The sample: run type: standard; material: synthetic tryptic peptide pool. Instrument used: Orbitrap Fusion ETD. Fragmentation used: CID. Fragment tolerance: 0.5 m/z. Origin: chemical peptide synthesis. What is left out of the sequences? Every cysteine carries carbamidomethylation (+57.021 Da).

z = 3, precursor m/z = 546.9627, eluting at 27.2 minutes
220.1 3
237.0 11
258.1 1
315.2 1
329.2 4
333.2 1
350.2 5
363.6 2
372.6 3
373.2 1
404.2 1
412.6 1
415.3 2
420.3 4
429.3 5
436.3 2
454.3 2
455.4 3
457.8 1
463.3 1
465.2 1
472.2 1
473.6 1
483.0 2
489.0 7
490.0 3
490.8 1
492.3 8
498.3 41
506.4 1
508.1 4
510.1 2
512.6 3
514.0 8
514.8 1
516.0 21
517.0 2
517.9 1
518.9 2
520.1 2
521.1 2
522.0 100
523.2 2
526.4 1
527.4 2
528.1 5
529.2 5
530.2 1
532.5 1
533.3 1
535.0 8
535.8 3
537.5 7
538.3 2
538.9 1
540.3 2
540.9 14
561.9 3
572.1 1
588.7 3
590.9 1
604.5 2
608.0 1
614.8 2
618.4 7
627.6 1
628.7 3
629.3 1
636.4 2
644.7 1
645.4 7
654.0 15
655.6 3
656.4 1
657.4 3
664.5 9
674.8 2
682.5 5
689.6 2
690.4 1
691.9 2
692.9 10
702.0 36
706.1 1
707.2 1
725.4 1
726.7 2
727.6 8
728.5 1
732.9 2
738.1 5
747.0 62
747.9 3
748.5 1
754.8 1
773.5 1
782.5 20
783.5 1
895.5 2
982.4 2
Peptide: VHLIGHSLGAHLAGEAG (prob. 99%)
Modified residues: none | Formula: C72H115N23O21 | Calculated monoisotopic mass: 1637.8638 Da | Error: +1.5 ppm | Bond coverage: 11 of 16 | Cleavage: one end was not made by the enzyme
Fragment ions: 237.0 (b2), 350.2 (b3), 429.3 (b8(2+)), 498.3 (b15(3+)), 522.0 (b16(3+)), 540.9 (parent-18(3+)), 561.9 (b11(2+)), 588.7 (y13(2+)), 618.4 (b12(2+)), 654.0 (b13(2+)), 657.4 (b6), 682.5 (b14(2+)), 692.9 (y15-18(2+)), 702.0 (y15(2+)), 747.0 (b15(2+)), 782.5 (b16(2+) or y9)